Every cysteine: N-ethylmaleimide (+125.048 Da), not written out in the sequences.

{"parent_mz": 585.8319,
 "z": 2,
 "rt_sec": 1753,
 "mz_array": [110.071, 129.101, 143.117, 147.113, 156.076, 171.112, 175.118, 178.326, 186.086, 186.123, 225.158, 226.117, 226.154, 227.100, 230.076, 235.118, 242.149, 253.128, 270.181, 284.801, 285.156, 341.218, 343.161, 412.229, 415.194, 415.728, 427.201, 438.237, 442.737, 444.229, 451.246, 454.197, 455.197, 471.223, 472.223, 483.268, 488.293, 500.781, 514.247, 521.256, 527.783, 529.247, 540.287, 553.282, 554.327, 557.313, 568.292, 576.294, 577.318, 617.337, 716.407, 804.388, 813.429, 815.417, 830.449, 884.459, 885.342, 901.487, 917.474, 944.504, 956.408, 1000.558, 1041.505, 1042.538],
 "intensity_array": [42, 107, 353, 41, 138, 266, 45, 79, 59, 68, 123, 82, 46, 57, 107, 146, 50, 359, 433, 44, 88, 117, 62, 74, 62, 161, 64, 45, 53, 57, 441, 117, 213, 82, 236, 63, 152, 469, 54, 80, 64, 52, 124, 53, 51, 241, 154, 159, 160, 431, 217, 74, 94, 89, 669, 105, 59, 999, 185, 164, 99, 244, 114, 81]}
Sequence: GLVANVENARK
Confidence: very high
Not ruled out: none found
Modifications: none; Calculated monoisotopic mass: 1169.6517 Da; Precursor mass error: -2.1 ppm; Backbone bonds with an ion: 7 of 10; Order not shown by the fragments: G1-L2, N8-R10
Marked peaks:
129.101,y1-H2O+
143.117,a2+
147.113,y1+
171.112,b2+
186.086,internal-AN
270.181,b3+
285.156,internal-VAN
341.218,b4+
343.161,internal-NVE
415.728,y7++
438.237,b5-NH3+
442.737,y8-NH3++
451.246,y8++
488.293,y4+
500.781,y9++
554.327,b6+
577.318,prec-NH3++
617.337,y5+
716.407,y6+
813.429,y7-NH3+
830.449,y7+
884.459,y8-NH3+
901.487,y8+
1000.558,y9+

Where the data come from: Species listed for the study: Yarrowia lipolytica and Rhodotorula toruloides. Conditions of this sample: strain: IFO0880; material: cells; method: label-free data-dependent acquisition, Orbitrap Fusion Lumos. Enzyme used for proteolysis: trypsin. The fragmentation method was HCD.